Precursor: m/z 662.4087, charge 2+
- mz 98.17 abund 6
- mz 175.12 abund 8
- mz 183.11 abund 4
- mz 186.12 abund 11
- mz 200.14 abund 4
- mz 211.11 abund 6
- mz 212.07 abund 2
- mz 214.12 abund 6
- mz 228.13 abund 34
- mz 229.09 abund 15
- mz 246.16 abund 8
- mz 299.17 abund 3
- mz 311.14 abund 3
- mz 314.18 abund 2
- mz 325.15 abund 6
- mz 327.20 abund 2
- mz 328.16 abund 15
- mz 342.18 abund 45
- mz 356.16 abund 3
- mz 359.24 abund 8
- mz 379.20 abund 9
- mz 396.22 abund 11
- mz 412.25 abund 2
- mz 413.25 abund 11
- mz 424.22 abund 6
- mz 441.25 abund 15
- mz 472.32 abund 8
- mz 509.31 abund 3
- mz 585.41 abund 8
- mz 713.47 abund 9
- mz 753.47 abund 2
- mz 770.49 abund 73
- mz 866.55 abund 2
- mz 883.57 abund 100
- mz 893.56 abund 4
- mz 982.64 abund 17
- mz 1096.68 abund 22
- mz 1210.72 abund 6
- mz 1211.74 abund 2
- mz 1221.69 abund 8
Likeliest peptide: INNVLGQILLAR (prob. 0.99)
Precursor error: -0.4 ppm; Backbone bonds with an ion: 11 of 11; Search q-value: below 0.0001; Source protein: Tryptophan synthase beta chain (trpB, A1B8L3); Position in protein: 99-110; Neutral mass: 1322.803 Da; Residues the ladder does not order: none
Peak identities: y1 175.12, NV-CO internal 186.12, a2 200.14, b2-NH3 211.11, NV internal 214.12, b2 228.13, NN internal 229.09, y2 246.16, LGQ internal 299.17, a3 314.18, b3-NH3 325.15, NVL internal 327.20, NNV internal 328.16, b3 342.18, y3 359.24, LGQI internal 412.25, a4 413.25, b4-NH3 424.22, b4 441.25, y4 472.32, y5 585.41, y6 713.47, y7-NH3 753.47, y7 770.49, y8-NH3 866.55, y8 883.57, y9 982.64, y10 1096.68, y11 1210.72

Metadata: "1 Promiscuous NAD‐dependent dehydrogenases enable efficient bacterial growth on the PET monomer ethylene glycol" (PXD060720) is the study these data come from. The material is from Paracoccus denitrificans SD1. The sample: material: cells. Protease: trypsin. Run on Orbitrap Exploris 480, fragmented with HCD.